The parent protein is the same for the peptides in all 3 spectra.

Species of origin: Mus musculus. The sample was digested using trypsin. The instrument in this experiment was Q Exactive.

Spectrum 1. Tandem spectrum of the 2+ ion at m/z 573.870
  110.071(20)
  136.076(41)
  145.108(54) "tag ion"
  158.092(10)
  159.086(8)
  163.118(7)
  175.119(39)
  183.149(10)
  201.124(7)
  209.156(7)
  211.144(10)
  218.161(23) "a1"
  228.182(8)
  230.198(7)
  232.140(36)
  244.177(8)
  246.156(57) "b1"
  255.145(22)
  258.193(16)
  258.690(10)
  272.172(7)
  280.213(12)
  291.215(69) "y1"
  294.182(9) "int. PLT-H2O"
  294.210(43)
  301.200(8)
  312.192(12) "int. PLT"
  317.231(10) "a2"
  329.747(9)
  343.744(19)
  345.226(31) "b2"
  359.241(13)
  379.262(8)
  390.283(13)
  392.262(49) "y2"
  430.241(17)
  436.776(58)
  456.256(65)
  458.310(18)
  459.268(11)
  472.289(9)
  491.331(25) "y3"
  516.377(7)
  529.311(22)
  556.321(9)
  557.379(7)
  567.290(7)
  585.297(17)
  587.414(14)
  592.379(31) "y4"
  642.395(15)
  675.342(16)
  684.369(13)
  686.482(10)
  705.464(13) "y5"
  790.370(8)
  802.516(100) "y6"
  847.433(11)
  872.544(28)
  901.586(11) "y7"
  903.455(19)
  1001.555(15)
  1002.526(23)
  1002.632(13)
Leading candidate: [iTRAQ4plex]-TVPLTVTK[iTRAQ4plex]
Chance of being right: 99%
Runners-up: none

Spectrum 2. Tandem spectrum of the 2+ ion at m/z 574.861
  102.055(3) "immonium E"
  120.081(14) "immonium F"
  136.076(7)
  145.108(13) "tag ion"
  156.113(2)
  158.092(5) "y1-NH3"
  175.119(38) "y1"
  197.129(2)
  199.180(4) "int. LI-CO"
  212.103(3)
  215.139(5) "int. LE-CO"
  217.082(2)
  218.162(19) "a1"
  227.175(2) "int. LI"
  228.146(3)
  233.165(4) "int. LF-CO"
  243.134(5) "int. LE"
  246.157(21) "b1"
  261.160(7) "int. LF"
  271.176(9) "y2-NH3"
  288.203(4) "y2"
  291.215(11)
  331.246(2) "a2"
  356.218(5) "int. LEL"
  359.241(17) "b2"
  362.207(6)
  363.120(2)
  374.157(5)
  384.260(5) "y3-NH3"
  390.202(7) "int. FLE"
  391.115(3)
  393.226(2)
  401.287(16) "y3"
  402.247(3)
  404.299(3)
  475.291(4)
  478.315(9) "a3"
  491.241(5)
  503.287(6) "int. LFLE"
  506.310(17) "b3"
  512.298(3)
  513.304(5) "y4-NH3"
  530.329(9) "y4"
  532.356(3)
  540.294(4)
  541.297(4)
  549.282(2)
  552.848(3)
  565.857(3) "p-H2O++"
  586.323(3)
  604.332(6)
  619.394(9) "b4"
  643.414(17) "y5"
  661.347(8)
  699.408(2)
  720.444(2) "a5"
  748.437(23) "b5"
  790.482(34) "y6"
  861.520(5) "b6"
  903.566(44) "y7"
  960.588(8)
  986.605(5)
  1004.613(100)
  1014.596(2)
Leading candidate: [iTRAQ4plex]-TLFLELIR
Chance of being right: 99%
Runners-up: none

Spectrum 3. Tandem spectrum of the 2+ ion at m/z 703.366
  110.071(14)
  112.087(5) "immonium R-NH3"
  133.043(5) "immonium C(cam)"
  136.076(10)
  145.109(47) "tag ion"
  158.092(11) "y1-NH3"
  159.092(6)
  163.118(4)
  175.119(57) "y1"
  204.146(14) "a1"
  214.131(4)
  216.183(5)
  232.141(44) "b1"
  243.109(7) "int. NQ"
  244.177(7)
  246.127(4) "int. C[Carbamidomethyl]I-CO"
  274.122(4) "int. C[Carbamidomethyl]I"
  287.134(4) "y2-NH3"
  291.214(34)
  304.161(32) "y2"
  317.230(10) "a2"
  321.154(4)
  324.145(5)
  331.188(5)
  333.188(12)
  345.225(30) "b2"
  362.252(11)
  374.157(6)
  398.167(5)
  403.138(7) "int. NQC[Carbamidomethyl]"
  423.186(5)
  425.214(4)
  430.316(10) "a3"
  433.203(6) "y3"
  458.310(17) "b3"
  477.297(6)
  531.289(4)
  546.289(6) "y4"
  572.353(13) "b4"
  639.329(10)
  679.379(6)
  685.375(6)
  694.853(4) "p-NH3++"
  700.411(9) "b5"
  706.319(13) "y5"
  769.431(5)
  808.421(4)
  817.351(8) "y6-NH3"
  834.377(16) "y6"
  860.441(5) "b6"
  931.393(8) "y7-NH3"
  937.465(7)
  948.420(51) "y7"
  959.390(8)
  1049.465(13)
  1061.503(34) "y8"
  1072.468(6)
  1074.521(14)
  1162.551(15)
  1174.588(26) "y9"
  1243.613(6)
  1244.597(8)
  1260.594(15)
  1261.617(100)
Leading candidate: [iTRAQ4plex]-SLLNQC[Carbamidomethyl]IEER
Chance of being right: 99%
Runners-up: none

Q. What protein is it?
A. Target of EGR1 protein 1 (Toe1, Q9D2E2).

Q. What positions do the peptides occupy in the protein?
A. SLLNQCIEER (75-84), TLFLELIR (175-182), TVPLTVTK (483-490).

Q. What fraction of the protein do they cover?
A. Of 511 residues, they cover 26 (5%).